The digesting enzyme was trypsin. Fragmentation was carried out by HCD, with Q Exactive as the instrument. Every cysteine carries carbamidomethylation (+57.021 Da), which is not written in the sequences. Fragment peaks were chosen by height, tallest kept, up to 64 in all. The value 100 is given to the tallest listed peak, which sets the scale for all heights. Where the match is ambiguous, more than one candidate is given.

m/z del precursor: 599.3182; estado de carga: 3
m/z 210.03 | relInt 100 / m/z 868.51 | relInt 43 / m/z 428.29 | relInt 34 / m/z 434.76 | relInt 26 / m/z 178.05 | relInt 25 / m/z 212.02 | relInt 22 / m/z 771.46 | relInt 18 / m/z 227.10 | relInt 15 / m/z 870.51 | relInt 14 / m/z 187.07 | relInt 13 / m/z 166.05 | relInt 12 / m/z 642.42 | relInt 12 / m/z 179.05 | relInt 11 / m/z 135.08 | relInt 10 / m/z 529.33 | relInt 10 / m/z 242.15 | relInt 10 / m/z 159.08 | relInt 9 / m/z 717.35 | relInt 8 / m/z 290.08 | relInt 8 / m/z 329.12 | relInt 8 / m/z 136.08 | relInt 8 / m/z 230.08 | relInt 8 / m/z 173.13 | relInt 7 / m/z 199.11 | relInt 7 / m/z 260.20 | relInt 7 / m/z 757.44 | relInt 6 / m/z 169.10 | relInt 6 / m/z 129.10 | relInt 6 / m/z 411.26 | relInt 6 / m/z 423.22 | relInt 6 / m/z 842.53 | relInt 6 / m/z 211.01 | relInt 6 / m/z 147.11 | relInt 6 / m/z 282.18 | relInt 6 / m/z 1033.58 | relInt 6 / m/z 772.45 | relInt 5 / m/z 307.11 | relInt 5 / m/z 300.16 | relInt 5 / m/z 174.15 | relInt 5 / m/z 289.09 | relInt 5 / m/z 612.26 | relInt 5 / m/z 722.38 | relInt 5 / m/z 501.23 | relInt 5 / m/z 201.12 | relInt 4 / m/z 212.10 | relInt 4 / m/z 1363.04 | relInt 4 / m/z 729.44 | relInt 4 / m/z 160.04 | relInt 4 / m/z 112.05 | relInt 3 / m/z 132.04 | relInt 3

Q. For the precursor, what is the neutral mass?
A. It comes to 1794.933 Da, via (m/z − 1.00728) × 3.

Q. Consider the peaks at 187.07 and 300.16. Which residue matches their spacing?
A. Delta = 113.09; match: leucine or isoleucine (L/I) (residue mass 113.08).

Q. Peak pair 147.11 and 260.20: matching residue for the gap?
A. Difference 113.09, in line with leucine or isoleucine (L/I) (residue mass 113.08).

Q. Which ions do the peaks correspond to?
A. y1-H2O 129.10, y1 147.11, a2 159.08, b2 187.07, y2 260.20, int. PAL 282.18, b3 300.16, y4-NH3 411.26, y4 428.29, y8^2 434.76, y5 529.33, y6 642.42, y7 771.46, y8 868.51

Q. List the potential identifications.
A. DALQTVDNAPELTPALK, probability 99%

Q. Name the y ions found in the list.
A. y1, y2, y4, y5, y6, y7 and y8.